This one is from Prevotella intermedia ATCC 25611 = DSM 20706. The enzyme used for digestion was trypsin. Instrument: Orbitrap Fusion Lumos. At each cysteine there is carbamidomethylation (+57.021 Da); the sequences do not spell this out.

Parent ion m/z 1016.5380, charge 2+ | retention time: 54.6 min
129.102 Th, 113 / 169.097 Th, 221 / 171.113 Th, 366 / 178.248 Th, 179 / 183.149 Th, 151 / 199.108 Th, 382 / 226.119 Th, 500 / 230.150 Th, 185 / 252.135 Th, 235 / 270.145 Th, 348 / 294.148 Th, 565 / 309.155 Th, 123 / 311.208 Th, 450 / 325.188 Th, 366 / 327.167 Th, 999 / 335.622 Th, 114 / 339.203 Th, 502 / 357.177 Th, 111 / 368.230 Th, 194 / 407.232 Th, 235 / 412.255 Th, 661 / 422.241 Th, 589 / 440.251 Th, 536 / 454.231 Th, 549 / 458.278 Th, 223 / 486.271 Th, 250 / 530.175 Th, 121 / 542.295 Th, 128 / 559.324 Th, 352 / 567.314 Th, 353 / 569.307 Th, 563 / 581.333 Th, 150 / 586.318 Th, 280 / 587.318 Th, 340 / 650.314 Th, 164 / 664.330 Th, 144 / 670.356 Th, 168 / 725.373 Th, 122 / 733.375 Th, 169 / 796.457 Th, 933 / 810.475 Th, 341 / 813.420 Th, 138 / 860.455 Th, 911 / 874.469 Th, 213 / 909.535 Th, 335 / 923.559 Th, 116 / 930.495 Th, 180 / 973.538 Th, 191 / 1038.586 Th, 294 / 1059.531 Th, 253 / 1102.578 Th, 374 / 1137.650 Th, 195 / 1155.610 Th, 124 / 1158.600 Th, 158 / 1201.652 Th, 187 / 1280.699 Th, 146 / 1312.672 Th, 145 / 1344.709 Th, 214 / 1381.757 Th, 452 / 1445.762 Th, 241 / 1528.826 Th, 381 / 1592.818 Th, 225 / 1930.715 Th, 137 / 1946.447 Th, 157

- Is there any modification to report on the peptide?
  Affirmative: methylation on E8 and oxidation on M17.

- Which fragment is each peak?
  294.15 y2 +M[Oxidation]K | 407.23 y3 +I | 650.31 y5 +NE | 860.46 y7 +PI | 973.54 y8 +L | 1102.58 y9 +E | 1201.65 y10 +V | 1344.71 y11 +E[Methyl] | 1445.76 y12 +T | 1592.82 y13 +F | 199.11 b2 +TP | 270.15 b3 +A | 327.17 b4 +G | 440.25 b5 +L | 587.32 b6 +F | 930.50 b9 +TE[Methyl]V | 1059.53 b10 +E | 129.10 y1-H2O | 230.15 y2-CH4SO | 586.32 y5-CH4SO | 796.46 y7-CH4SO | 909.54 y8-CH4SO | 1038.59 y9-CH4SO | 1137.65 y10-CH4SO | 1381.76 y12-CH4SO | 1528.83 y13-CH4SO | 252.14 b3-H2O | 309.16 b4-H2O | 422.24 b5-H2O | 569.31 b6-H2O | 670.36 b7-H2O | 813.42 b8-H2O | 171.11 a2 | 412.26 a5 | 559.32 a6 | 169.10 internal-PA | 226.12 internal-PAG | 325.19 internal-PIN | 339.20 internal-PAGL | 357.18 internal-INE | 454.23 internal-PINE | 486.27 internal-PAGLF | 567.31 internal-PINEI

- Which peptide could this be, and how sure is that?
  TPAGLFTE[Methyl]VELPINEIM[Oxidation]K - 0.90

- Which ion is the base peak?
  You are looking at b4 at m/z 327.167, which corresponds to the first 4 residues (TPAG), charge 1+.